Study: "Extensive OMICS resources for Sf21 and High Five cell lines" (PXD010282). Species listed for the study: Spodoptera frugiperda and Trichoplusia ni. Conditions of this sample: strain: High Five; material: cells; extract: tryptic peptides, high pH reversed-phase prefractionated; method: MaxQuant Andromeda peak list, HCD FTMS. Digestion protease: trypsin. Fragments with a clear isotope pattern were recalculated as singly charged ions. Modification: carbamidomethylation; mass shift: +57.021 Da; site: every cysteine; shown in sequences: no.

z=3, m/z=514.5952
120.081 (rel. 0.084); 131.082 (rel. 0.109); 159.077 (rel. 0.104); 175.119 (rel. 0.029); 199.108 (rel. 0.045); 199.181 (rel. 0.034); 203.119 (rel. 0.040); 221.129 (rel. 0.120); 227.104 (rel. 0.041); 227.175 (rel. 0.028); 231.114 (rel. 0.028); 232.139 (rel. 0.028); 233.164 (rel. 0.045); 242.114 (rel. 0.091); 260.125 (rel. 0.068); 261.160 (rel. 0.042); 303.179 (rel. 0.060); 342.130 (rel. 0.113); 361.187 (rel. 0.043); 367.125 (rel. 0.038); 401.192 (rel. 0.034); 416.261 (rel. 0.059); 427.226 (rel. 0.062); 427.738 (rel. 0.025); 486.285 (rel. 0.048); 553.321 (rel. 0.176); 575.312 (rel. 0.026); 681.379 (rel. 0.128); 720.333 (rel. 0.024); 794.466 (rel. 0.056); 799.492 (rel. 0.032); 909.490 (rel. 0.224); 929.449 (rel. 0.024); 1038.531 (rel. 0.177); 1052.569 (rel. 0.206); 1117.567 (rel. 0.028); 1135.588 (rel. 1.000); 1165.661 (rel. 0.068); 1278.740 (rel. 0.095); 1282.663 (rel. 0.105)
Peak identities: 175.119 -> y_1, 232.139 -> y_2, 303.179 -> y_3, 416.261 -> y_4, 553.321 -> y_5, 681.379 -> y_6, 794.466 -> y_7, 909.490 -> y_8, 1038.531 -> y_9, 1135.588 -> y_10, 1282.663 -> y_11, 159.077 -> b_2, 260.125 -> b_3, 1117.567 -> y_10-H2O, 242.114 -> b_3-H2O, 131.082 -> a_2, 199.108 -> int. PE-CO, 227.104 -> int. PE, 342.130 -> int. PED, 720.333 -> int. PEDIQH, 120.081 -> immonium F
Best candidate: SATFPEDIQHLAGR
Certainty: almost certain
Formula: C67H104N20O22; Calculated monoisotopic mass: 1540.7634 Da; Mass error: +0.2 ppm; Backbone bonds with an ion: 12 of 13; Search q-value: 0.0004; Termini: one end was not made by the enzyme